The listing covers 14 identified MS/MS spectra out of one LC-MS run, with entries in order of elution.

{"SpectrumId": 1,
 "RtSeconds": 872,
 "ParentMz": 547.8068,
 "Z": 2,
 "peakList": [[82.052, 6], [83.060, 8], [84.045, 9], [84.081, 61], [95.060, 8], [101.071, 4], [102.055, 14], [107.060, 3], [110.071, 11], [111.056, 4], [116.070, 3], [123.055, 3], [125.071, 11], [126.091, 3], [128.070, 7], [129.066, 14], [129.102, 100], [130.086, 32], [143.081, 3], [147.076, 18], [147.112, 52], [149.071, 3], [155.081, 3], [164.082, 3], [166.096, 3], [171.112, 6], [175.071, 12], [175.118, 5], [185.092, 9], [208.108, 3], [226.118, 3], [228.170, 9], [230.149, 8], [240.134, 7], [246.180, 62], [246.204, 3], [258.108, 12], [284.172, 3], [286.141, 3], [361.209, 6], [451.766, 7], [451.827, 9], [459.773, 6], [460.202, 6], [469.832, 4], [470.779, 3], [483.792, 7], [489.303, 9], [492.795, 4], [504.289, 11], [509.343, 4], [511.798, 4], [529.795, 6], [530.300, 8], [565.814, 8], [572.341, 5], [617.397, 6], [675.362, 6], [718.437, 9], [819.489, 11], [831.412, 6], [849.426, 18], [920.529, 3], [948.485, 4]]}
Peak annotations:
ion	m/z
y1	147.11
y2	246.18
y3	361.21
y4	489.30
y5	617.40
y6	718.44
y7	819.49
y8	920.53
y9^2+	504.29
b2	175.07
b8	849.43
b9	948.49
y1-18	129.10
y1-17	130.09
y2-18	228.17
y8-18^2+	451.77
b3-18	258.11
b5-18	460.20
b8-18	831.41
a2	147.08
internal TK	230.15
Imm-K-17	84.08
Peptide: SSTTTKKDVK
Reliability: 99%
Modified residues: none

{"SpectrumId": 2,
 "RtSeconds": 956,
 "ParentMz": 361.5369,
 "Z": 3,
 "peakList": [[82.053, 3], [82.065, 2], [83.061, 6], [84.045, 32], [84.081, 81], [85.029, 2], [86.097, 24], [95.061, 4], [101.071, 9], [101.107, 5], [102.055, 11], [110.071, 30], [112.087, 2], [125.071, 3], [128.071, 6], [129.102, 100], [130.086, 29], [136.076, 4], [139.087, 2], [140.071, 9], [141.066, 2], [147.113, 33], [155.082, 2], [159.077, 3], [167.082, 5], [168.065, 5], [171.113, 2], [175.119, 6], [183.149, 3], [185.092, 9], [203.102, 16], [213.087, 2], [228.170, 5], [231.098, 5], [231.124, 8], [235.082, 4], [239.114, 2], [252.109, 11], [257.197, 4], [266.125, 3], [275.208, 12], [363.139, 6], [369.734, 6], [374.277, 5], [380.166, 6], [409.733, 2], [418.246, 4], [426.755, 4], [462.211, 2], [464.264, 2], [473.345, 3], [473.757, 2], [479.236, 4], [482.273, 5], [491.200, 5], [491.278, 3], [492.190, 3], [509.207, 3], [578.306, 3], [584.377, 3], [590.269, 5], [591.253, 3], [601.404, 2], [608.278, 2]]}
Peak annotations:
ion	m/z
y1	147.11
y2	275.21
y3	374.28
y4	473.35
y5	601.40
y6^2+	369.73
y7^2+	426.76
y8^2+	491.28
b2	231.10
y1-18	129.10
y1-17	130.09
y2-18	257.20
y5-17	584.38
y7-17^2+	418.25
y8-18^2+	482.27
b2-18	213.09
a2	203.10
internal NHQ	380.17
internal HQVV	464.26
internal NHQV	479.24
internal ENHQ	509.21
Imm-E-18	84.05
Imm-K-17	84.08
Imm-Q	101.07
Imm-K	101.11
Imm-E	102.06
Imm-H	110.07
Peptide: TENHQVVKK
Reliability: 99%
Modified residues: none

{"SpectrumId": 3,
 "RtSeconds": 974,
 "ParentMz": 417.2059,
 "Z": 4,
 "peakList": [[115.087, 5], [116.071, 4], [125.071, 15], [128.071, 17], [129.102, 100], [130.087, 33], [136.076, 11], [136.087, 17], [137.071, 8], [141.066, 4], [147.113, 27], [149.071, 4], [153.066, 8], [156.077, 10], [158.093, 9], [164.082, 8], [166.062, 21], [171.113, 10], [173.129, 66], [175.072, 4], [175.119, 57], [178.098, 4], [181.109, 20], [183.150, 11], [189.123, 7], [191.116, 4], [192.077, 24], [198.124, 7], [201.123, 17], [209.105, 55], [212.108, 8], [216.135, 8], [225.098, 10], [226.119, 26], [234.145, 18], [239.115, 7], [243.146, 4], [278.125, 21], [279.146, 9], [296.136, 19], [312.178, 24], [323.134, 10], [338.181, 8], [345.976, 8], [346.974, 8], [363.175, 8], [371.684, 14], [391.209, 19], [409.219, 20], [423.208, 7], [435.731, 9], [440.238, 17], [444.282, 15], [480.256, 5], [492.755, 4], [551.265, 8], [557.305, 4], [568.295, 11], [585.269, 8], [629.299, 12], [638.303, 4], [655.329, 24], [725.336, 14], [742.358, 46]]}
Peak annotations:
ion	m/z
y1	175.12
y2	312.18
y3	440.24
y4	568.30
y5	655.33
y6	742.36
y6^2+	371.68
y7^2+	435.73
y8^2+	492.76
y11^2+	629.30
b2	209.11
b3	296.14
b4	409.22
b5	480.26
y1-17	158.09
y3-17	423.21
y3-17^2+	212.11
y4-17	551.27
y5-17	638.30
y6-17	725.34
y6-17^2+	363.18
y10-17^2+	585.27
b3-18	278.13
b4-18	391.21
a2	181.11
internal SI-28	173.13
internal SS	175.07
internal KS-18	198.12
internal SI	201.12
internal KS	216.14
internal HS	225.10
internal NK	243.15
internal HSI	338.18
Peptide: AHSIASDNKSSQQHR
Reliability: 99%
Modified residues: none

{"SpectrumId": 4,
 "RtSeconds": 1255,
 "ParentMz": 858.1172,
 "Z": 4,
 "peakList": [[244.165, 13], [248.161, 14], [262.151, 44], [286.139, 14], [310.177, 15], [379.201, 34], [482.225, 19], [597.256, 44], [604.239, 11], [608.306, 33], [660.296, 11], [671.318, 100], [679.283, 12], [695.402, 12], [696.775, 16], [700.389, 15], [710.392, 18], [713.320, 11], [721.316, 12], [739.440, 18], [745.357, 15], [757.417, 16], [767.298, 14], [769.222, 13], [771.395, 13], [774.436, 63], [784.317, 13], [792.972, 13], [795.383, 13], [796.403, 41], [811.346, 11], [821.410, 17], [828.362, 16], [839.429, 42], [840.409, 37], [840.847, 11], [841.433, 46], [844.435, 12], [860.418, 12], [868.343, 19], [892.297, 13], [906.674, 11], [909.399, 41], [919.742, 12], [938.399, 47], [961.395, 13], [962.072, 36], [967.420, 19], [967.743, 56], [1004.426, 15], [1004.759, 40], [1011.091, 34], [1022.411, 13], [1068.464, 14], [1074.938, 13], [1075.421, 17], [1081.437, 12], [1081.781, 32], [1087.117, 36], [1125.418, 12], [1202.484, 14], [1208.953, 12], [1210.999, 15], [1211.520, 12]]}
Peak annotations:
ion	m/z
y2	248.16
y3	379.20
y5	608.31
y6	745.36
y7	844.44
y25^3+	938.40
y26^3+	967.42
y29^3+	1087.12
b3	286.14
Peptide: GLDDESGPTHGNDSGNHRHNEEDDVHTQMTK
Reliability: 90%
Modified residues: none

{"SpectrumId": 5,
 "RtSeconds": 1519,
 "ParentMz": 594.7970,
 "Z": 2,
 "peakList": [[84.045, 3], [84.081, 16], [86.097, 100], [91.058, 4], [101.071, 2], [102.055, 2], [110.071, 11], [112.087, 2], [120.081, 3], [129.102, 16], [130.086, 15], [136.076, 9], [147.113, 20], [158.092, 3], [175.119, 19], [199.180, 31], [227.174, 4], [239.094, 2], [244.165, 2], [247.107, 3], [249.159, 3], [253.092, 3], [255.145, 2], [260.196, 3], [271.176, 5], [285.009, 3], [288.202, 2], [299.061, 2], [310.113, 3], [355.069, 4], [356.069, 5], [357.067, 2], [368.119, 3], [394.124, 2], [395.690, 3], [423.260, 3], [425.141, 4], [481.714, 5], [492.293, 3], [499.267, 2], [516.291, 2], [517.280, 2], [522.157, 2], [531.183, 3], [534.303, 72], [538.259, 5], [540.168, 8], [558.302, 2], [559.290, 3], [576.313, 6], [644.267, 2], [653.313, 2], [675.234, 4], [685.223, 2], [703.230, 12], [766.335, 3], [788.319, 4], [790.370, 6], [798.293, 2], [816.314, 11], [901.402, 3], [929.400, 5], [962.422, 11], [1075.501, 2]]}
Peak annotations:
ion	m/z
y1	147.11
y2	260.20
y3	423.26
y5	653.31
y6	790.37
y6^2+	395.69
y8	962.42
y8^2+	481.71
y9	1075.50
y9^2+	538.26
b2	227.17
b7	766.34
b8	929.40
y1-18	129.10
y1-17	130.09
a2	199.18
a8	901.40
internal DH	253.09
internal GDH	310.11
internal DHD	368.12
internal DDY	394.12
internal GDHD	425.14
internal HDDY	531.18
Imm-K-17	84.08
Imm-L/I	86.10
Imm-H	110.07
Imm-Y	136.08
Peptide: IIGDHDDYIK
Reliability: 99%
Modified residues: none

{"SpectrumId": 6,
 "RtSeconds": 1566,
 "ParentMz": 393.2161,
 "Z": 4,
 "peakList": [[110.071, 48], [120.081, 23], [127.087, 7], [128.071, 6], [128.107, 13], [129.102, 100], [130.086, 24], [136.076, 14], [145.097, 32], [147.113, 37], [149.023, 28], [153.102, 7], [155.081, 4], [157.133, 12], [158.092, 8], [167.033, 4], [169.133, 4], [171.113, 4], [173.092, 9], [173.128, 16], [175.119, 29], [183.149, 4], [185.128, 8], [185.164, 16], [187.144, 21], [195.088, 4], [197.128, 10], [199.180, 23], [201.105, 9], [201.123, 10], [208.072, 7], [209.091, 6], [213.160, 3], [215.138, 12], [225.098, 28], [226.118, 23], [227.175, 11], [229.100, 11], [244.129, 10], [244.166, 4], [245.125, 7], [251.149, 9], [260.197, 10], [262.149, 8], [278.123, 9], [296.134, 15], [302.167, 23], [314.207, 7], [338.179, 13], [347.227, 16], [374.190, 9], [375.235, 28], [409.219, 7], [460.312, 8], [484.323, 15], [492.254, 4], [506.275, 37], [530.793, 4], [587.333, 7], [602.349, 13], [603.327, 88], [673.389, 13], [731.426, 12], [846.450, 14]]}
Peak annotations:
ion	m/z
y1	175.12
y2	262.15
y3	375.24
y4	506.28
y5	603.33
y5^2+	302.17
y6	731.43
y7	846.45
y9^2+	530.79
y10^2+	587.33
b2	173.09
y1-17	158.09
y2-17	245.13
b2-18	155.08
b5-18	492.25
a2	145.10
internal ASH-18	278.12
internal ASH	296.13
internal ASHL	409.22
Imm-H	110.07
Peptide: TASHLTIDKPMISR
Reliability: 99%
Modified residues: none

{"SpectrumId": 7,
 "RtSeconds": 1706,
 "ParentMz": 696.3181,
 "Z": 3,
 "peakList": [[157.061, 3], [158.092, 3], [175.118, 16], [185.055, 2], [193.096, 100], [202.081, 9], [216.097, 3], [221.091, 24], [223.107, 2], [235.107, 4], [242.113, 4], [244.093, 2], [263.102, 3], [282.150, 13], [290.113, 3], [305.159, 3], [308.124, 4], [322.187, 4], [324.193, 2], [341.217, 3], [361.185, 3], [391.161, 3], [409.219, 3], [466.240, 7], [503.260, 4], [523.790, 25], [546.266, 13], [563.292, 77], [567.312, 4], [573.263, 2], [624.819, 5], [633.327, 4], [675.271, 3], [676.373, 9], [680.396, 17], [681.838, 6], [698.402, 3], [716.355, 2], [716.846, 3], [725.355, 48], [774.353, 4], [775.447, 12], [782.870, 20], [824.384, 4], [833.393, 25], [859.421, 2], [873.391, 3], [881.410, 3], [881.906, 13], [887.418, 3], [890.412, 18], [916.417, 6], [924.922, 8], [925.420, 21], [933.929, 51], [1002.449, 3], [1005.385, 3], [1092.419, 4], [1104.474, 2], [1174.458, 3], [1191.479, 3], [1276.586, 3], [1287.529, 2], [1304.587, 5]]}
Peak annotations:
ion	m/z
y1	175.12
y2	322.19
y3	409.22
y4	466.24
y5	563.29
y5^2+	282.15
y6	676.37
y7	775.45
y9^2+	523.79
y11^2+	624.82
y12^2+	681.84
y13^2+	725.36
y14^2+	782.87
y15^2+	833.39
y16^2+	890.41
y17^2+	933.93
b2	221.09
b3	308.12
y1-17	158.09
y2-17	305.16
y5-17	546.27
y13-18^2+	716.36
y13-17^2+	716.85
y14-17^2+	774.35
y15-18^2+	824.38
y16-18^2+	881.41
y16-17^2+	881.91
y17-18^2+	924.92
y17-17^2+	925.42
b3-18	290.11
a2	193.10
internal SN	202.08
internal NT	216.10
internal SF	235.11
internal PGS	242.11
Peptide: GYSNTDSNSDRDVIPGSFR
Reliability: 99%
Modified residues: none

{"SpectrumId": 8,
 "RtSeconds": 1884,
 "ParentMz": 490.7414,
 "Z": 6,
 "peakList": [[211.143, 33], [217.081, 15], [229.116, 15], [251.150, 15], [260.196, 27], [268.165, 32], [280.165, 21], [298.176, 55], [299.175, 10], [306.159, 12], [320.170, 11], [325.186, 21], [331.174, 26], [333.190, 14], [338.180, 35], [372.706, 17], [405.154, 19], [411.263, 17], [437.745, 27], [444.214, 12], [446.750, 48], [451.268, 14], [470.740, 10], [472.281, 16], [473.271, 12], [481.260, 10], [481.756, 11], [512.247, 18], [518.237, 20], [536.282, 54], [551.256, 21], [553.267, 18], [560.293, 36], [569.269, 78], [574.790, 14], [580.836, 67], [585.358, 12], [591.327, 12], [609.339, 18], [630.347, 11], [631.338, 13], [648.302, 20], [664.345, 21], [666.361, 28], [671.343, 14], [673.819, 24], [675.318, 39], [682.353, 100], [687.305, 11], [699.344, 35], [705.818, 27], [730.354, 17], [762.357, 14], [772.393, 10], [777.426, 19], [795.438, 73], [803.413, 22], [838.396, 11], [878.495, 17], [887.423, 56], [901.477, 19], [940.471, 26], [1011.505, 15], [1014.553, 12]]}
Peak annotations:
ion	m/z
y4	560.29
y5	675.32
y6	803.41
y7	940.47
y7^2+	470.74
y8	1011.51
y9^2+	574.79
y10^2+	648.30
y11^2+	705.82
y12^2+	762.36
b3	338.18
b4	451.27
b6	609.34
b7	772.39
b8	887.42
b8^2+	444.21
y11-64^2+	673.82
b3-18	320.17
b6-18	591.33
Peptide: SLHLTGYDLSIDTLDM[Oxidation]HAHKDTFHR
Reliability: 99%
Modified residues: oxidation on M16

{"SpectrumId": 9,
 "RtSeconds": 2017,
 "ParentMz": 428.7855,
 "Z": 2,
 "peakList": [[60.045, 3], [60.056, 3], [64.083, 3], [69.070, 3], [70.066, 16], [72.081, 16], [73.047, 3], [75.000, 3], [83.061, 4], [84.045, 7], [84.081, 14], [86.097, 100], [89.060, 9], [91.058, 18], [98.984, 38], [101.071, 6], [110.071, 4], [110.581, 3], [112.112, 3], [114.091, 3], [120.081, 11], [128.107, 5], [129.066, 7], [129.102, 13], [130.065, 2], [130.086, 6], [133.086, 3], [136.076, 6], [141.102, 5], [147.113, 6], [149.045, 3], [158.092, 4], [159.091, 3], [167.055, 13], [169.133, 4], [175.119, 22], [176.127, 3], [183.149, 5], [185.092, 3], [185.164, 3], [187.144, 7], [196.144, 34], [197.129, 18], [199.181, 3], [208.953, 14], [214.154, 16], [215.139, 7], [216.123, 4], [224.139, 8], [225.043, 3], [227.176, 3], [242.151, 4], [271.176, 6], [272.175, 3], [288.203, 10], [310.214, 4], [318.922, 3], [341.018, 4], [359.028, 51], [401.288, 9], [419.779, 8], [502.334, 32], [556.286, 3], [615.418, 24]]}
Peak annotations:
ion	m/z
y1	175.12
y2	288.20
y3	401.29
y4	502.33
y5	615.42
b2	242.15
y1-17	158.09
y2-17	271.18
b2-18	224.14
a1	101.07
a2	214.15
precursor-18^2+	419.78
Imm-Q-17	84.05
Imm-L/I	86.10
Peptide: QIITLLR
Reliability: 98%
Modified residues: none

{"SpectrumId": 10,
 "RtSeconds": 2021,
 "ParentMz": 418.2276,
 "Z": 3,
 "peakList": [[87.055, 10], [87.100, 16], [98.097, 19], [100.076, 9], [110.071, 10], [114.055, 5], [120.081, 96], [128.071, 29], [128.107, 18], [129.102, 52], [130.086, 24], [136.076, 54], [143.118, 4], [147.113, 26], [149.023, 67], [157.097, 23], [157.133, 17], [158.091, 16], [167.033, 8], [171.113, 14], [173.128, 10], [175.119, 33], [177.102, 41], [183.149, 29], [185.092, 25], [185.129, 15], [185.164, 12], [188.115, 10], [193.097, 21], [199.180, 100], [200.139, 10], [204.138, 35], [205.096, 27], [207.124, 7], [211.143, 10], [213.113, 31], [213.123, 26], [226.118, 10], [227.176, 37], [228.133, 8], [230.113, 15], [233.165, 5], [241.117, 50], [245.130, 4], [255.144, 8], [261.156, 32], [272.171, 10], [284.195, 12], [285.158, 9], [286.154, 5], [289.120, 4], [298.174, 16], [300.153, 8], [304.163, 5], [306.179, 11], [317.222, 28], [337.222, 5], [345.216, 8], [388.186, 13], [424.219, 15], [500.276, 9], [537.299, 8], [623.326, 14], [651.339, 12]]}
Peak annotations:
ion	m/z
y1	147.11
y2	261.16
y3	424.22
y4	537.30
y5	651.34
b2	205.10
b3	304.16
y1-18	129.10
y1-17	130.09
b3-18	286.15
a2	177.10
internal VNA	285.16
Imm-N	87.06
Imm-F	120.08
Imm-Y	136.08
Peptide: GFVNAINLYNK
Reliability: 99%
Modified residues: none

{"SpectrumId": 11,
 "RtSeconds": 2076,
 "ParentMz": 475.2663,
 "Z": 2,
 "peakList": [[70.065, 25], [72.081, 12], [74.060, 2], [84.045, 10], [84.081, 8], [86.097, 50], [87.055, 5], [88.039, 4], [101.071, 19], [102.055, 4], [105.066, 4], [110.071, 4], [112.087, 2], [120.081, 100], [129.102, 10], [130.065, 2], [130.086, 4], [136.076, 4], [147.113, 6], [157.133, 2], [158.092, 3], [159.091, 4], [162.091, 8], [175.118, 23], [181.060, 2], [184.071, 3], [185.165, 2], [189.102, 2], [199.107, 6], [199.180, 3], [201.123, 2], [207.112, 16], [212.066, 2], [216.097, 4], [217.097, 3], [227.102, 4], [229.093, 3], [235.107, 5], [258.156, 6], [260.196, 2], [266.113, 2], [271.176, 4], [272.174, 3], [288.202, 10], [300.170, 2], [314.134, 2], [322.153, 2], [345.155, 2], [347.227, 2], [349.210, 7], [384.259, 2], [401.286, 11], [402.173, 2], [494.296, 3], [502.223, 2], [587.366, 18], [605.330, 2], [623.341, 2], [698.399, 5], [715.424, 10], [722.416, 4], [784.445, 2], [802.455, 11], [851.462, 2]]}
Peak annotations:
ion	m/z
y1	175.12
y2	288.20
y3	401.29
y4	587.37
y5	715.42
y6	802.46
b2	235.11
y1-17	158.09
y2-17	271.18
y3-17	384.26
y5-17	698.40
y6-18	784.45
b2-18	217.10
b3-18	345.16
a2	207.11
internal SQ	216.10
internal WL-28	272.17
internal WL	300.17
internal SQW	402.17
Imm-Q-17	84.05
Imm-L/I	86.10
Imm-Q	101.07
Imm-R-17	112.09
Imm-F	120.08
Imm-W	159.09
Peptide: FSQWLLR
Reliability: 99%
Modified residues: none

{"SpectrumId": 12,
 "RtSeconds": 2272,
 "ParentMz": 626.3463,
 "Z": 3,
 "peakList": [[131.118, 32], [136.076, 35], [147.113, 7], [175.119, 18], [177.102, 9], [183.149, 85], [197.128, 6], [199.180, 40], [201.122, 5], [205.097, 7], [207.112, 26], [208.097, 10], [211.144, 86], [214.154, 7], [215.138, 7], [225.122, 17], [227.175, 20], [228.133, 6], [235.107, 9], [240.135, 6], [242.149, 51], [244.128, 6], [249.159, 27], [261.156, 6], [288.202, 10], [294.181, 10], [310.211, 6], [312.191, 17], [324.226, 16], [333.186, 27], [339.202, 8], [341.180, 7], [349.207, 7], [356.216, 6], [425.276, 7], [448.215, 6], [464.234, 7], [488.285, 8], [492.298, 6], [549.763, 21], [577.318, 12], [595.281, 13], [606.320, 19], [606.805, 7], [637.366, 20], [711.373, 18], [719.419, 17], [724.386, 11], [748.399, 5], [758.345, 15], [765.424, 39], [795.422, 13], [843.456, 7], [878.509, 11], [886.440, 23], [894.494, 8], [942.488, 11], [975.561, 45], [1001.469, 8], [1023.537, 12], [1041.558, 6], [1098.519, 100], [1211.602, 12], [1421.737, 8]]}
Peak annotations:
ion	m/z
y1	175.12
y3	333.19
y4	448.22
y5	595.28
y6	758.35
y7	886.44
y8	1001.47
y9	1098.52
y9^2+	549.76
y10	1211.60
y12	1421.74
y12^2+	711.37
b2	242.15
b2-17	225.12
a2	214.15
internal LTP-18	294.18
internal LTP	312.19
internal PLL	324.23
internal PDK	341.18
internal LTPL	425.28
Imm-Y	136.08
Peptide: LQLTPLLPDKYFDSAR
Reliability: 99%
Modified residues: none

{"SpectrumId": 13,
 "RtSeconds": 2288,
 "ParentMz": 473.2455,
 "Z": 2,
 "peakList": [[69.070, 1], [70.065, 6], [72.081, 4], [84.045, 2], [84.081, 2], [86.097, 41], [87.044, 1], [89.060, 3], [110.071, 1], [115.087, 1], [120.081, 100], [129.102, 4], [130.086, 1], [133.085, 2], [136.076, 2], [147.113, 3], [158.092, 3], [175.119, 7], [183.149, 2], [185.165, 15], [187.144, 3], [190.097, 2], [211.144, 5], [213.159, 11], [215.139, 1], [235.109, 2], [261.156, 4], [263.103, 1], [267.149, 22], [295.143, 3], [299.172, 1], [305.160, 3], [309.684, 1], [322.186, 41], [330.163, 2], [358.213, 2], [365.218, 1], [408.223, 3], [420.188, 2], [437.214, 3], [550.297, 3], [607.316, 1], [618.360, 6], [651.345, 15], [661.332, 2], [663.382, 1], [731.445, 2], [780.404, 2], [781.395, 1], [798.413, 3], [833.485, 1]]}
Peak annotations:
ion	m/z
y1	175.12
y2	322.19
y3	437.21
y4	550.30
y5	651.35
y6	798.41
b2	295.14
y1-17	158.09
y2-17	305.16
y3-17	420.19
y6-18	780.40
a2	267.15
internal TL-28	187.14
internal TL	215.14
internal DF-28	235.11
internal DF	263.10
internal TLD	330.16
Imm-L/I	86.10
Imm-F	120.08
Peptide: FFTLDFR
Reliability: 99%
Modified residues: none

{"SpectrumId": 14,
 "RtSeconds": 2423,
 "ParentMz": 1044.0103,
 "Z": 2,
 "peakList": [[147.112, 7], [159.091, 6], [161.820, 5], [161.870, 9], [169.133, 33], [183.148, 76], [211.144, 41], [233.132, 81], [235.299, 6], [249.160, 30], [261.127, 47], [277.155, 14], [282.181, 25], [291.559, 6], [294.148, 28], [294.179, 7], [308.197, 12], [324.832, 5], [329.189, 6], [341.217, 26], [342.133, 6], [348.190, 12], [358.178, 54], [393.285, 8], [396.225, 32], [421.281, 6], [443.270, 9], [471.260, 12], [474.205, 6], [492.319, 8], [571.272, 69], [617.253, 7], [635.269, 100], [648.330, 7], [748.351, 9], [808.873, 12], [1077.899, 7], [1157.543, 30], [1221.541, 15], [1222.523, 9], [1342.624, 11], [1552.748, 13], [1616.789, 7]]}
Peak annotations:
ion	m/z
y1	147.11
y2	294.15
y5	635.27
y6	748.35
y10	1221.54
y14	1616.79
y14^2+	808.87
b2	261.13
b3	358.18
b4	471.26
y5-64	571.27
y5-18	617.25
y10-64	1157.54
y12-64	1342.62
b3-64	294.18
a2	233.13
a4	443.27
internal LP-28	183.15
internal LP	211.14
internal PIA	282.18
internal PLP	308.20
internal PIAN	396.23
internal LPLP	421.28
internal PLPIA	492.32
Peptide: M[Oxidation]LPLPIANPNDFLPEDM[Oxidation]K
Reliability: 90%
Modified residues: oxidation on M1 and oxidation on M17

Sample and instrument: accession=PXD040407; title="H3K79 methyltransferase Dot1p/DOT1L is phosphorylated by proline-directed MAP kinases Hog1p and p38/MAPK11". The sample comes from Saccharomyces cerevisiae. Sample details: material: purified Dot1p protein (gel band). The digest was prepared with trypsin. For these measurements the instrument was Q Exactive HF.